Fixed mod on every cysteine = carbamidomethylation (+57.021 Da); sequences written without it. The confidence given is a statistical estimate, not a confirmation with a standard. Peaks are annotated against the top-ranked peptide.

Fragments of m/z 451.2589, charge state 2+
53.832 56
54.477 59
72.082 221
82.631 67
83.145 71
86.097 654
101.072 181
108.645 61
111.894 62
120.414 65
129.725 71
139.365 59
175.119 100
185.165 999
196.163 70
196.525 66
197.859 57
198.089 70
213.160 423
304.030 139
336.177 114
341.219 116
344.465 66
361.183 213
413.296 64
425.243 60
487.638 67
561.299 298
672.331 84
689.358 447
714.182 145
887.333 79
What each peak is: 72.082 -> imm V; 86.097 -> imm L/I; 101.072 -> imm Q; 175.119 -> y1; 185.165 -> a2; 213.160 -> b2; 336.177 -> y6-H2O++; 341.219 -> b3; 361.183 -> y3; 561.299 -> y5; 672.331 -> y6-NH3; 689.358 -> y6
Top candidate: LVQSIADR
Confidence: 90%
Mods: none
Elemental formula: C38H68N12O13
Precursor error: +0.4 ppm
Explained intensity: 73%
Source protein: Proteasome subunit alpha type (CNAG_04071, J9VJH4)
Position in protein: 108-115
Protein's organism: Cryptococcus neoformans
Measured neutral mass: 900.503 Da
Residues the ladder does not order: L1-V2, S4-I5, A6-D7

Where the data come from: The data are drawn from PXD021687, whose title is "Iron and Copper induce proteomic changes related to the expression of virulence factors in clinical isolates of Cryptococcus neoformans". Biological source: Cryptococcus neoformans VNI. Cells were broken by bead beating in lysis buffer and the cytoplasmic extract was cleaned on a concentrator gel. Proteins were reduced, alkylated and digested in-gel with trypsin. Label-free nanoLC-MS/MS was run on an EASY-nLC1000 with a Q Exactive HF. The proteins were cleaved with trypsin. Run on Q Exactive HF.